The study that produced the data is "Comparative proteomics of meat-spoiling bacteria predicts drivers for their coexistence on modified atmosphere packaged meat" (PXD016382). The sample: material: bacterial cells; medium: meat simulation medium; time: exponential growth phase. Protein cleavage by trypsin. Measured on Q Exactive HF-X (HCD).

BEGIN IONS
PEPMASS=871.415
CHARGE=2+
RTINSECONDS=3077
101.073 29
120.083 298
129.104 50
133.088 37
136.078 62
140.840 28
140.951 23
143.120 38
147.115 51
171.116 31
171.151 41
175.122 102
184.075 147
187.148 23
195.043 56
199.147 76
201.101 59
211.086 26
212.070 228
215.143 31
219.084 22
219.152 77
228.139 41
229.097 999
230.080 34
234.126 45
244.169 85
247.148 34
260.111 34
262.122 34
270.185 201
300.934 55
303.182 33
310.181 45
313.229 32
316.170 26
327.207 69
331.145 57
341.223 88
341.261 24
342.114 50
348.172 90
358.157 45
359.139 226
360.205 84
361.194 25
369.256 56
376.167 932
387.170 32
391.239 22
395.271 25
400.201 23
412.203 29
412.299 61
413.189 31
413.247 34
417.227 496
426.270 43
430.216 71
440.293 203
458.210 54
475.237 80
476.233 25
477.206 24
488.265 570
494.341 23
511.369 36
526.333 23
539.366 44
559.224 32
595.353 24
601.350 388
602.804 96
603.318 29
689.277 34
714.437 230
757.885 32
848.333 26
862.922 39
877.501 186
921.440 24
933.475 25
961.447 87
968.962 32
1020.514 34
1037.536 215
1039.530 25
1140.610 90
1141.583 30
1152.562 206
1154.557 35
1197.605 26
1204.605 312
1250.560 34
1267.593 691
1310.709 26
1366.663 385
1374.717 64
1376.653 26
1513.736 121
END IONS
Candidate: NNFVDDC(+57.02)YLLAGGQR
How sure: 0.99
Calculated monoisotopic mass: 1740.7890 Da
Intensity explained: 68%
Backbone bonds with an ion: 13 of 14
Order not fixed by the main ion series: none
Ion assignments: 229.10: b2, 376.17: b3, 1267.59: y11, 488.27: y5, 417.23: y4, 601.35: y6, 1366.66: y12, 120.08: Imm-F, 714.44: y7, 212.07: b2-NH3, 359.14: b3-NH3, 1037.54: y9, 1152.56: y10, 877.50: y8, 1513.74: y13, 175.12: y1, 348.17: a3, 360.21: y3, 475.24: b4, 219.15: int. FV-CO, 136.08: Imm-Y, 201.10: a2, 458.21: b4-NH3, 234.13: int. NF-CO, 358.16: b3-H2O, 1020.51: y9-NH3, 262.12: int. NF, 247.15: int. FV, 1250.56: y11-NH3, 303.18: y2, 101.07: Imm-Q, 211.09: b2-H2O, 361.19: int. NFV, 477.21: int. FVDD, 400.20: y4-NH3